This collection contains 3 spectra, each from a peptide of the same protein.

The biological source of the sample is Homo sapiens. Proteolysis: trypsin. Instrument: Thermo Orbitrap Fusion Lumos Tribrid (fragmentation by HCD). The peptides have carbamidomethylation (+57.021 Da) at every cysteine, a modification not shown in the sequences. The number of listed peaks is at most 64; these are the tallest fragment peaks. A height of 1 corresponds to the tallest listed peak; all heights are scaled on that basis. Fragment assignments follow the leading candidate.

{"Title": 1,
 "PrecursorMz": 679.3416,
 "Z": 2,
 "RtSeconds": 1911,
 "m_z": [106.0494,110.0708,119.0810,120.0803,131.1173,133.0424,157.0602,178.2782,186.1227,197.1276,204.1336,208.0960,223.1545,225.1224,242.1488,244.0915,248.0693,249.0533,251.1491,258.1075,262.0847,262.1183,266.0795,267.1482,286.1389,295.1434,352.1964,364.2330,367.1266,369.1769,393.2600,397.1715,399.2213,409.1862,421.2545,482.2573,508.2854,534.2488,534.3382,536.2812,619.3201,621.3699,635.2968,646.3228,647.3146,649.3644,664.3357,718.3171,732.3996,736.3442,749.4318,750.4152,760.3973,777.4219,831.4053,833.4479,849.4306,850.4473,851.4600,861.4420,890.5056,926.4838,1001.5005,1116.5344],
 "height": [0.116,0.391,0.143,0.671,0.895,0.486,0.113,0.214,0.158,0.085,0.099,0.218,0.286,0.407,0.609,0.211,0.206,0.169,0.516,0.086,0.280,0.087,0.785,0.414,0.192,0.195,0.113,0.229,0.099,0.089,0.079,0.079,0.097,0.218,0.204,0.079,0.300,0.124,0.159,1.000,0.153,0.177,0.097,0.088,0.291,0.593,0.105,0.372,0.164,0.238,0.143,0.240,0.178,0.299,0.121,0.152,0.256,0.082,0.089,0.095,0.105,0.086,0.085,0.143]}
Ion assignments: 106.05 [y1]; 110.07 [imm(H)]; 133.04 [imm(C(cam))]; 225.12 [b2-NH3]; 242.15 [b2]; 248.07 [y2-H2O]; 266.08 [y2]; 286.14 [int(DGL)]; 352.20 [int(HIT)]; 364.23 [int(LLH)]; 367.13 [y3]; 397.17 [b4-NH3]; 399.22 [int(DGLL)]; 421.25 [int(GLLH)]; 718.32 [y6]; 749.43 [a7]; 760.40 [b7-NH3]; 777.42 [b7]; 831.41 [y7]; 890.51 [b8]; 1001.50 [y9]; 1116.53 [y10]
Match: LQDGLLHITTCS
Match probability: 0.99

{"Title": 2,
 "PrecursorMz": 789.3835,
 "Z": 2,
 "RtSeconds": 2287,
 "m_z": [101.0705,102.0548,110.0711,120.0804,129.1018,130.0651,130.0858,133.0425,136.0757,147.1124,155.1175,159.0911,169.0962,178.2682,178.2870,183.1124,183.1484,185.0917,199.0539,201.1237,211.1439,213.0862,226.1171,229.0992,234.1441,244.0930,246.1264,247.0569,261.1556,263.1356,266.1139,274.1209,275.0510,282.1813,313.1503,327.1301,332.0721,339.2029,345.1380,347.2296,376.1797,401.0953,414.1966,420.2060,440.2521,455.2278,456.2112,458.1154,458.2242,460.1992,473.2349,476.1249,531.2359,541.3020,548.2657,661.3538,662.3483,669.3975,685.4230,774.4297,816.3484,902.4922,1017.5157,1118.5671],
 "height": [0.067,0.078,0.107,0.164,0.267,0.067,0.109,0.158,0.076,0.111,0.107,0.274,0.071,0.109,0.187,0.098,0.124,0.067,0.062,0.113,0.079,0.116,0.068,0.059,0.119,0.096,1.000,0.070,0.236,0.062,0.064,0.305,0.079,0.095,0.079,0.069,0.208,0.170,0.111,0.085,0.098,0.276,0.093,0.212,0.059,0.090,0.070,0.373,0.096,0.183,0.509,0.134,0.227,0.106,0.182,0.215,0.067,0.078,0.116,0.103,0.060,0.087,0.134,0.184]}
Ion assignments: 101.07 [imm(Q)]; 102.05 [imm(E)]; 129.10 [y1-H2O]; 130.09 [y1-NH3]; 133.04 [a1]; 147.11 [y1]; 159.09 [imm(W)]; 246.13 [a2]; 274.12 [b2]; 327.13 [int(TDQ-H2O)]; 345.14 [int(TDQ)]; 420.21 [y4]; 458.22 [int(TDQL)]; 460.20 [b3]; 531.24 [y5-NH3]; 548.27 [y5]; 661.35 [y6]; 774.43 [y7]; 902.49 [y8]; 1017.52 [y9]; 1118.57 [y10]
Match: CLWTDQLLQGSEK
Match probability: 0.99

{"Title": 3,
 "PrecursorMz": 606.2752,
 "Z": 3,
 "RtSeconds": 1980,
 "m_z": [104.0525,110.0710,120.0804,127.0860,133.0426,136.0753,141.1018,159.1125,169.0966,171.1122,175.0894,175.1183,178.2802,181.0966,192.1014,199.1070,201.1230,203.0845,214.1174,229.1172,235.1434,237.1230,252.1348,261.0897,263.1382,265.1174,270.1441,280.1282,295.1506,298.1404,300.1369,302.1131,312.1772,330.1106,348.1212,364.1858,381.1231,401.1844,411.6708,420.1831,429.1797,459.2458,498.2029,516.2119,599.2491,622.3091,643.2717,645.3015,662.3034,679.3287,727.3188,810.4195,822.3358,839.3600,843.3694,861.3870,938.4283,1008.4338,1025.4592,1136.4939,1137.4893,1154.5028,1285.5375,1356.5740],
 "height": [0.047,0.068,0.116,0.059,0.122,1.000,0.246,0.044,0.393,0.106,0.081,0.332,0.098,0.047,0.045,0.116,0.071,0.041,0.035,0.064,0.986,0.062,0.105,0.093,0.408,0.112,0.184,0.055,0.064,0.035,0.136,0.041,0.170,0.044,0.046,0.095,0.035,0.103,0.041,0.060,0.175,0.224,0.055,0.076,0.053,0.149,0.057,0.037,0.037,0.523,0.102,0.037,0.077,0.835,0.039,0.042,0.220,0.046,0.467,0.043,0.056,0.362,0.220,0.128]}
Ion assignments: 104.05 [imm(M)]; 110.07 [imm(H)]; 120.08 [imm(F)]; 133.04 [imm(C(cam))]; 136.08 [imm(Y)]; 141.10 [int(PA-CO)]; 169.10 [int(PA)]; 171.11 [int(TP-CO)]; 175.09 [int(AM-CO)]; 175.12 [y1]; 181.10 [int(TP-H2O)]; 199.11 [int(TP)]; 203.08 [int(AM)]; 235.14 [a2]; 237.12 [int(YT-CO)]; 252.13 [int(TPA-H2O)]; 261.09 [int(ME)]; 263.14 [b2]; 265.12 [int(YT)]; 270.14 [int(TPA)]; 295.15 [y2-NH3]; 300.14 [int(PAM)]; 312.18 [y2]; 330.11 [int(MES-H2O)]; 348.12 [int(MES)]; 364.19 [b3]; 381.12 [int(CGY)]; 401.18 [int(TPAM)]; 411.67 [y6-NH3++]; 420.18 [y6++]; 429.18 [int(PAME)]; 459.25 [y3]; 516.21 [int(PAMES)]; 622.31 [y4]; 643.27 [y10++]; 645.30 [b6-H2O]; 662.30 [y5-NH3]; 679.33 [y5]; 727.32 [y12++]; 822.34 [y6-NH3]; 839.36 [y6]; 938.43 [y7]; 1008.43 [y8-NH3]; 1025.46 [y8]; 1136.49 [y9-H2O]; 1137.49 [y9-H2O M+1]; 1154.50 [y9]; 1285.54 [y10]; 1356.57 [y11]
Match: VYTPAMESVCGYFHR
Match probability: 0.99

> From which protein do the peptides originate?
Metalloproteinase inhibitor 1 (TIMP1, P01033).

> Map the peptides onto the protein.
VYTPAMESVCGYFHR (84-98), LQDGLLHITTCS (112-123), CLWTDQLLQGSEK (168-180).

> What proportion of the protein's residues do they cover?
The sequence coverage is 40 of 207 residues, equal to 19%.